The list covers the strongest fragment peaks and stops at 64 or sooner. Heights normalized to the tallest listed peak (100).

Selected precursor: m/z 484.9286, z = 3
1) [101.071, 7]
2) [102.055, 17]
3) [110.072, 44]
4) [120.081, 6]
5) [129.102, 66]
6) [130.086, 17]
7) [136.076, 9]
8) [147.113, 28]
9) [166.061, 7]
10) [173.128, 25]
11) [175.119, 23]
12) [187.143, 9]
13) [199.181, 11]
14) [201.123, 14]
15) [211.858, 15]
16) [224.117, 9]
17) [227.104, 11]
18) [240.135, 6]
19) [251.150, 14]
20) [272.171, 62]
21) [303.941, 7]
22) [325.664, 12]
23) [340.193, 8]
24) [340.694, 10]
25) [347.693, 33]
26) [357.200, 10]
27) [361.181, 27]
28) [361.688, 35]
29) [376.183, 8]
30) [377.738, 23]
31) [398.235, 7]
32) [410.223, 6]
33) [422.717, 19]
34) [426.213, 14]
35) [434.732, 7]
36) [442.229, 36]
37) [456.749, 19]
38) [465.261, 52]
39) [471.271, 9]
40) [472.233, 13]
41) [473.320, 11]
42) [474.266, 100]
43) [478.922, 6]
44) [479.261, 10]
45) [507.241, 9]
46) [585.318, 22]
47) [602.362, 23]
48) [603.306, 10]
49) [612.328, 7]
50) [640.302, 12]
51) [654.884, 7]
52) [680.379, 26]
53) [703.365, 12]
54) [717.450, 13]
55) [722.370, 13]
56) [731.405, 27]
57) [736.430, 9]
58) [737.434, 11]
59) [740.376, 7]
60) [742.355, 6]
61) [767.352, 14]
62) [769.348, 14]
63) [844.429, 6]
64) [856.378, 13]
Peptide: WRELHEEAVRK
Estimated confidence: secure
Mods: none
Monoisotopic mass: 1451.7633 Da
Error: +0.4 ppm
Intensity explained: 32%
Protein: Dystrophin (Dmd, P11531)
Location: 1353-1363
Measured neutral mass: 1451.764 Da
Annotated peaks: 102.055: imm. E | 110.072: imm. H | 129.102: y1-18 | 130.086: y1-17 | 147.113: y1 | 357.200: y6-18^2 | 361.688: b5^2 | 426.213: b6^2 | 434.732: y7^2 | 472.233: b3 | 473.320: y4 | 478.922: p-18^3 | 479.261: p-17^3 | 585.318: b4 | 602.362: y5 | 722.370: b5 | 731.405: y6

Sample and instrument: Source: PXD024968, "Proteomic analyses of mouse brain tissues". The analysed material came from Mus musculus. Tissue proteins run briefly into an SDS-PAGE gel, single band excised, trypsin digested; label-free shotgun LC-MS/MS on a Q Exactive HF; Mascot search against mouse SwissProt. The enzyme used for digestion was trypsin. Note that the data were acquired on Q Exactive HF with HCD fragmentation.